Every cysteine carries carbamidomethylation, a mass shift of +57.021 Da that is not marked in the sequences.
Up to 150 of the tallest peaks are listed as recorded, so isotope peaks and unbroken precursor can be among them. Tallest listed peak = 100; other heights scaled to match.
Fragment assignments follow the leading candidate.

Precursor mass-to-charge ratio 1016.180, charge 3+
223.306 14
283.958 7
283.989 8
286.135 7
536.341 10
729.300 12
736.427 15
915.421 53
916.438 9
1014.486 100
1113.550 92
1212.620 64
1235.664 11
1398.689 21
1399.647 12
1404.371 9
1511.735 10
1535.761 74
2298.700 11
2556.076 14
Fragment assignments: {"536.341": "y4", "736.427": "y6 +AE", "1235.664": "y10", "1535.761": "y14", "915.421": "b8", "1014.486": "b9 +V", "1113.550": "b10 +V", "1212.620": "b11 +V", "1398.689": "b13 +GE"}
Best hit: DRQDVDSVVVVGEIGGDAEEQLAEYIIK 0.90
Mods: none
Molecular formula: C131H212N34O49
Calculated mass: 3045.5142 Da
Intensity explained: 80%
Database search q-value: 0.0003
Protein: Succinyl-CoA ligase (ADP-forming) alpha subunit (sucD, A0A060HH43)
Observed mass: 3045.518 Da
Residues the ladder does not order: D1-V8, G12-E13, G15-A18, E19-L22, A23-E24, Y25-K28

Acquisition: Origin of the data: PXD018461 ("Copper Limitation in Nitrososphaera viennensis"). Species sampled: Nitrososphaera viennensis EN76. Sample conditions: strain: EN76; material: cells; treatment: copper limitation (TETA chelator); time: 13 days; extract: TRIzol protein extract. Protease used: trypsin. Instrument for these spectra: Q Exactive Plus. The software merged each recognised isotope cluster into one peak at charge 1.